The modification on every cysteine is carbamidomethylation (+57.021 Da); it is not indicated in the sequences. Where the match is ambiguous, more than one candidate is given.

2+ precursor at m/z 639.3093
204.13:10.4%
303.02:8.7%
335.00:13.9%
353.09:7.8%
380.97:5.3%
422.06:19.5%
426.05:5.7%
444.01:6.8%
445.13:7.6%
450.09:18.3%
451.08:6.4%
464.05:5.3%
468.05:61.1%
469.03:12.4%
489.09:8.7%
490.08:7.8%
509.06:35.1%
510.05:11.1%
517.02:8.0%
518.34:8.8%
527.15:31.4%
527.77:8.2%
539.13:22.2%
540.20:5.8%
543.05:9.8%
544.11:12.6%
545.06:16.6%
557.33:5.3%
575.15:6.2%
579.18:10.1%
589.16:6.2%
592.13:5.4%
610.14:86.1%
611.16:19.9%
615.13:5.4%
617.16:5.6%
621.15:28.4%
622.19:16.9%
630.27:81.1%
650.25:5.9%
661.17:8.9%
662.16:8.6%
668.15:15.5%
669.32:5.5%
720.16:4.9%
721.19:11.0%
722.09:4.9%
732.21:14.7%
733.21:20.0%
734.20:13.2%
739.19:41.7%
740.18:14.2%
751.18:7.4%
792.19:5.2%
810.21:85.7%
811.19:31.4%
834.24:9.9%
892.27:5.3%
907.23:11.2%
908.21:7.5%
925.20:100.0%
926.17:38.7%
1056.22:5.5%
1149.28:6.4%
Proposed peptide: (pyro)-QLKDAETSSMGK - almost certain, 99%
Precursor error: +5.6 ppm; Bonds covered: 9 of 11; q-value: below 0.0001; Measured neutral mass: 1276.604 Da; Residues whose order the peaks leave open: Q1-L2, G11-K12
Assigned peaks: 204.13 y2 | 335.00 y3 | 353.09 b3 | 422.06 y4 | 450.09 b4-H2O | 468.05 b4 | 469.03 b4 iso1 | 509.06 y5 | 510.05 y5 iso1 | 527.15 y10^2+ | 539.13 b5 | 540.20 b5 iso1 | 592.13 y6-H2O | 610.14 y6 | 611.16 y6 iso1 | 630.27 p-H2O^2+ | 650.25 b6-H2O | 668.15 b6 | 669.32 b6 iso1 | 721.19 y7-H2O | 739.19 y7 | 740.18 y7 iso1 | 751.18 b7-H2O | 792.19 y8-H2O | 810.21 y8 | 811.19 y8 iso1 | 907.23 y9-H2O | 925.20 y9 | 926.17 y9 iso1 | 1056.22 b10-H2O

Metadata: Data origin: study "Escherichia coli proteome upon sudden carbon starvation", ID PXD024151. The analysed material came from Escherichia coli. Sample details: material: cells. Cleaved with trypsin. Instrument: LTQ Orbitrap Elite; fragmentation: CID. Expect fragment mass errors of up to 0.5 m/z.